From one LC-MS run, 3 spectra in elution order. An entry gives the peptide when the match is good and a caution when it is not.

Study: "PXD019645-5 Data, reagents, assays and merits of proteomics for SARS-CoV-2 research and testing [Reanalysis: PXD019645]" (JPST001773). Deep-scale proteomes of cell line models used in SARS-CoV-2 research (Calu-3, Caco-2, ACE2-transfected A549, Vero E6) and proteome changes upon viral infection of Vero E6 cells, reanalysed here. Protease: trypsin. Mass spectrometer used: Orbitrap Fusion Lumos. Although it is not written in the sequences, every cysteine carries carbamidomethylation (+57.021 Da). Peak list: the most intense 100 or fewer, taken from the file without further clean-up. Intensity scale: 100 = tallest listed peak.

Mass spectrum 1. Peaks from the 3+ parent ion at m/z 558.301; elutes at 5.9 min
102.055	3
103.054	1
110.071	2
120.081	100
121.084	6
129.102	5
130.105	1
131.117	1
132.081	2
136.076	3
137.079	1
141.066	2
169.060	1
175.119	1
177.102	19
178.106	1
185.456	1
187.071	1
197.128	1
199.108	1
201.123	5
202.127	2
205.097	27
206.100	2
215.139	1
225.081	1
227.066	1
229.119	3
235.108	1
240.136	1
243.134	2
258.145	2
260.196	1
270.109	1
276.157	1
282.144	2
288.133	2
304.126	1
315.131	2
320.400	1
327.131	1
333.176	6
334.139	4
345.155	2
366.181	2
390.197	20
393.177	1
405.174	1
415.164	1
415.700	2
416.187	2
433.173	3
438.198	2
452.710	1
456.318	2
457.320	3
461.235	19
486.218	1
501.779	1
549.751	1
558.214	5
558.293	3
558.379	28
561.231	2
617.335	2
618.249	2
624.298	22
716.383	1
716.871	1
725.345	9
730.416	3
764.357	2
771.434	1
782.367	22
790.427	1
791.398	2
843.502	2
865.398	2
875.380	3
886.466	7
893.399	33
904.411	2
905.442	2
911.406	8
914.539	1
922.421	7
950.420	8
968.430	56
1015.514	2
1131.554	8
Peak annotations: 175.119 -> y1, 617.335 -> y5, 730.416 -> y6, 843.502 -> y7, 914.539 -> y8, 716.383 -> y12++, 415.700 -> b7++, 102.055 -> imm E, 110.071 -> imm H
Proposed peptide: LQHENHALLSNIQR (0.70); else something unlisted (0.30)

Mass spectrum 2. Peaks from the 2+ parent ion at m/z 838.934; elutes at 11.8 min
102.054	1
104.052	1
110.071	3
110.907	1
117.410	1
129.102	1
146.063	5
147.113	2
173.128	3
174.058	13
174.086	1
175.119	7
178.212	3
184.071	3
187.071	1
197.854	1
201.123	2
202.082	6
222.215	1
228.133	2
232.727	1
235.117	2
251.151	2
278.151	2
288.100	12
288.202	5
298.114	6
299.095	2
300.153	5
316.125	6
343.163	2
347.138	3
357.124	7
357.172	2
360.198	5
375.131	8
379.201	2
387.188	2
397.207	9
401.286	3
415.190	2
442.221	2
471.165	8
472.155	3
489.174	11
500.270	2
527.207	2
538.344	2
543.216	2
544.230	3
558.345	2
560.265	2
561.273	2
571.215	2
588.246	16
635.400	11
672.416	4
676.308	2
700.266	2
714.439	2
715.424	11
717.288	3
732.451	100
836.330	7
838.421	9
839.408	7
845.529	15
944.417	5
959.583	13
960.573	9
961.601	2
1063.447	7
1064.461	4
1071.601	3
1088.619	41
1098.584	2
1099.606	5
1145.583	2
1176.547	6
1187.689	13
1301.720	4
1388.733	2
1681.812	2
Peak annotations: none made
Proposed peptide: no peptide assigned

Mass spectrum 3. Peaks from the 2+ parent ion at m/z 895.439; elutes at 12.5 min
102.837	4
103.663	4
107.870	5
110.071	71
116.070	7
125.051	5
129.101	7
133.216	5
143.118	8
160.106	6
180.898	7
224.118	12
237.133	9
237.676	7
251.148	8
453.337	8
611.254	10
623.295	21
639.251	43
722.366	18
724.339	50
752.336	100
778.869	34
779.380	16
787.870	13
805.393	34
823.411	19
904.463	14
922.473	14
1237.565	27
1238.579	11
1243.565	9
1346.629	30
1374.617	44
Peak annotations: none made
Proposed peptide: not identified